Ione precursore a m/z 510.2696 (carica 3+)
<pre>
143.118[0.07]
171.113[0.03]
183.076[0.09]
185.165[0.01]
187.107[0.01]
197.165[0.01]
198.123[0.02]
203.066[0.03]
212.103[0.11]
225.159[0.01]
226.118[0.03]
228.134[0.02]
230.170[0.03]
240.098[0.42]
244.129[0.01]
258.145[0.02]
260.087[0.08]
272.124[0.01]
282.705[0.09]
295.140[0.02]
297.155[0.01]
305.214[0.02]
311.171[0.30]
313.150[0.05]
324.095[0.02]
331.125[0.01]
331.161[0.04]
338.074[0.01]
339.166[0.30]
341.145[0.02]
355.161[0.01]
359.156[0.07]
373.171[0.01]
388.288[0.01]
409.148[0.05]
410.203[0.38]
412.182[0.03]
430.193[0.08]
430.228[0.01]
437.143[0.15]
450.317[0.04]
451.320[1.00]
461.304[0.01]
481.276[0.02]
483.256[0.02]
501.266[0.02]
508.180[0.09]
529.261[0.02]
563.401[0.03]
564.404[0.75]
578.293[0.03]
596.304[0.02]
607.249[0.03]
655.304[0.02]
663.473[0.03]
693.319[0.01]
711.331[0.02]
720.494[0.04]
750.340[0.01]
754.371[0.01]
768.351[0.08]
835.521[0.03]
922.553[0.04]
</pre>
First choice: [Acetyl]-AS[Phospho]GVAVSDGVIK[TMTpro] (secure, 99%)
Mods: acetylation on the N-terminus, phosphorylation on S2 and a TMTpro tag on K12; Precursor error: -0.0 ppm; Backbone bonds with an ion: 9 of 11; Protein match: Cofilin-1 (CFL1, P23528); Residues: 2-13; Measured neutral mass: 1527.787 Da; Residues whose order the peaks leave open: A1-G3
Marked peaks:
143.118: internal-VA-CO
171.113: internal-VA
183.076: b2-H3PO4
187.107: internal-VS
203.066: internal-SD
228.134: internal-GVA
240.098: b3-H3PO4
258.145: internal-AVS
260.087: internal-SDG
272.124: internal-DGV
282.705: y2^2+
305.214: cleaved tag
324.095: internal-S[Phospho]GV
338.074: b3
339.166: b4-H3PO4
359.156: internal-VSDG
373.171: internal-AVSD
409.148: a4
410.203: b5-H3PO4
437.143: b4
451.320: y1
508.180: b5
564.404: y2
596.304: b7-H3PO4
607.249: b6
663.473: y3
711.331: b8-H3PO4
720.494: y4
768.351: b9-H3PO4
835.521: y5
922.553: y6

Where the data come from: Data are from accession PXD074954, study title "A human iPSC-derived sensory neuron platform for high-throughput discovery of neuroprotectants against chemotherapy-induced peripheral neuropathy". Biological source: Homo sapiens. Experimental condition: run type: fraction series; extract: Fe-NTA phosphopeptide enrichment; fraction: 11. The digest was prepared with trypsin. Peptides were fragmented with HCD and the spectra were recorded on Orbitrap Ascend.